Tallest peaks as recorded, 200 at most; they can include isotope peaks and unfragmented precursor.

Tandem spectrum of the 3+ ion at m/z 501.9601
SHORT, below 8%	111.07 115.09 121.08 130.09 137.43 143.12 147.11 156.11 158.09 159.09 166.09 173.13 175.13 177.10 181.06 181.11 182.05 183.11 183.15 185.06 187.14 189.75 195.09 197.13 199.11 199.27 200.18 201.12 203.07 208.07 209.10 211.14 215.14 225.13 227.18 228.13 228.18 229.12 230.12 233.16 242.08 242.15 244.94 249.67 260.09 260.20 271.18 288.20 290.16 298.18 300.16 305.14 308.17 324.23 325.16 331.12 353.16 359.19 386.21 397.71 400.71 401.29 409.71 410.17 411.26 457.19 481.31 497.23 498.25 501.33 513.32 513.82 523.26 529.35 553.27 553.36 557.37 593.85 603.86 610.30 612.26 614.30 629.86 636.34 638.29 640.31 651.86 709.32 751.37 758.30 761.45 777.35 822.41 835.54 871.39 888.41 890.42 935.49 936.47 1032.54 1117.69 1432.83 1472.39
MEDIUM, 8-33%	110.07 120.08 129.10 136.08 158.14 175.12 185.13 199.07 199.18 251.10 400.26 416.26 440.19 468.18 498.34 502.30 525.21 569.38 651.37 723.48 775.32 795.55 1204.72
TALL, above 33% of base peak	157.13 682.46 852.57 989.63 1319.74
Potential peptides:
- ALDSGAHGILAPLIR (99%)
Mods: none
Formula: C67H114N20O19
Theoretical neutral mass: 1502.8569 Da
Precursor mass error: +1.0 ppm
Explained intensity: 67%
Assigned peaks: imm(H) (110.07), imm(H) 13C (111.07), a2 (157.13), y1-NH3 (158.09), a2 13C (158.14), y1 (175.12), int(AH-CO) (181.11), int(PL-CO) (183.15), int(DS-H2O) (185.06), b2 (185.13), int(HG) (195.09), int(IL-CO) (199.18), int(IL-CO) 13C (200.18), int(LD-CO) (201.12), int(DS) (203.07), int(AH) (209.10), int(PL) (211.14), int(IL) (227.18), int(LD) (229.12), int(DSG-H2O) (242.08), y4++ (249.67), int(DSG) (260.09), y2-NH3 (271.18), y2 (288.20), b3 (300.16), int(HGI) (308.17), int(PLI) (324.23), int(DSGA) (331.12), int(SGAH) (353.16), y3 (401.29), y4-NH3 (481.31), b6-H2O (497.23), y4 (498.34), y5 (569.38), y13-H2O++ (651.37), y13-NH3++ (651.86), y6 (682.46), y7 (795.55), b9 (822.41), y8-NH3 (835.54), y8 (852.57), b10 (935.49), y9 (989.63), y11 (1117.69), y12 (1204.72), y13 (1319.74), y14 (1432.83)

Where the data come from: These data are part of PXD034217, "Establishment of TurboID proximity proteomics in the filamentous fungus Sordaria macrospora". Sampled organism(s): Sordaria macrospora. Experimental condition: material: mycelium; medium: Sordaria Westergaard's medium with 50 nM biotin and 40 mg/L arginine; time: 4 days growth; treatment: biotin boost 10 µM, 30 min; extract: biotin affinity purification (Strep-Tactin). The digestion used trypsin. Note that the instrument was Q Exactive HF. Processing: isotope clusters collapsed and converted to charge 1; other peaks left as measured.